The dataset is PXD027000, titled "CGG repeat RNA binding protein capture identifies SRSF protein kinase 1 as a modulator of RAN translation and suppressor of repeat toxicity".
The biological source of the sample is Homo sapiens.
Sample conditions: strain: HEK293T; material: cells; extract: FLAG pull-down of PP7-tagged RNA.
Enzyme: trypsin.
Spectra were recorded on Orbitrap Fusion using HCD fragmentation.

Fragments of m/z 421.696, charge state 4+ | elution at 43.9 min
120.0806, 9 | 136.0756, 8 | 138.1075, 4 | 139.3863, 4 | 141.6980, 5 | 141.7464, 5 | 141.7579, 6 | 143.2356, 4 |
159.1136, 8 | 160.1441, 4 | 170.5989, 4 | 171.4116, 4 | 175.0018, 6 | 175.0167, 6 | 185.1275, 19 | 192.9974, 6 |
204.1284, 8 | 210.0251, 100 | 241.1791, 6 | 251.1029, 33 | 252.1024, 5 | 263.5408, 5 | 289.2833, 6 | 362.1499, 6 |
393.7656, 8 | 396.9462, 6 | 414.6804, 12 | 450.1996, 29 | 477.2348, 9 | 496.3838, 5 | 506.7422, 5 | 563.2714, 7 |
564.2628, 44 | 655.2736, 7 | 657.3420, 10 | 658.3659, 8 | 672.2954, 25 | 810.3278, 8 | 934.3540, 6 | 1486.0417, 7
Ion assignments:
* 185.1275 = y1+
* 414.6804 = y6++
* 450.1996 = y7++
* 506.7422 = y8++
* 672.2954 = b5+
* 655.2736 = b5-NH3+
* 120.0806 = immonium F
Top hit: FR(+10)DQDLASC(cam)DR(+10)DR(+10) (fairly high, 90%)
Chemical formula: C47[13C]18H104N12[15N]12O25S | Calculated mass: 1682.7573 Da | Intensity explained: 23% | Protein's organism: Homo sapiens | Neutral mass: 1682.755 Da